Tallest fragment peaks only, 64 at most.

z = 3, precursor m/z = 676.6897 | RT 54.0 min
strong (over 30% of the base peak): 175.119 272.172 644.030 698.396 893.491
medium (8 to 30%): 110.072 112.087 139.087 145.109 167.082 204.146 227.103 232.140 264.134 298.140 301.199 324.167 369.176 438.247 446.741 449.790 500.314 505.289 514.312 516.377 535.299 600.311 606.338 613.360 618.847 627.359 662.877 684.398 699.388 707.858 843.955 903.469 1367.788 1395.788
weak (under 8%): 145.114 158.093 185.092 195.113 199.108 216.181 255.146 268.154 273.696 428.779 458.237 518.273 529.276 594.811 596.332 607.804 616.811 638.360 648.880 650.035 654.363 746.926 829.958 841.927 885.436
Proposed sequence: [iTRAQ4plex]-VK[iTRAQ4plex]PEREPEAAPPS[Phospho]PR [confident]
Matched intensity: 66% | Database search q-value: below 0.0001 | Source protein: DNA excision repair protein ERCC-5 (Ercc5, P35689) | Location: 329-343 | Organism: Mus musculus | Order taken from the database: V1-K2, P3-R5, P7-E8, P12-S13
Assigned peaks:
175.119	y1
272.172	y2
516.377	b2
449.790	b5^2+
514.312	b6^2+
627.359	b8^2+
662.877	b9^2+
1395.788	b10
698.396	b10^2+
746.926	b11^2+
158.093	y1-NH3
255.146	y2-NH3
438.247	y4-H3PO4
535.299	y5-H3PO4
268.154	y5-H3PO4^2+
606.338	y6-H3PO4
903.469	y9-H3PO4
594.811	y11-H3PO4^2+
707.858	y13-H3PO4^2+
843.955	y14-H3PO4^2+
618.847	b8-NH3^2+
654.363	b9-NH3^2+
829.958	b13-H3PO4^2+
216.181	a1
1367.788	a10
644.030	precursor-H3PO4^3+
195.113	internal PP
199.108	internal PE-CO
227.103	internal PE
298.140	internal PEA
369.176	internal PEAA
112.087	immonium R-NH3
145.109	intact tag

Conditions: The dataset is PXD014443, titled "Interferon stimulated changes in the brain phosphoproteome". The analysed material came from Mus musculus. Conditions of this sample: material: primary astrocytes; extract: singly phosphorylated peptides; fraction: 2. Cleavage enzyme: trypsin. Spectra from Q Exactive.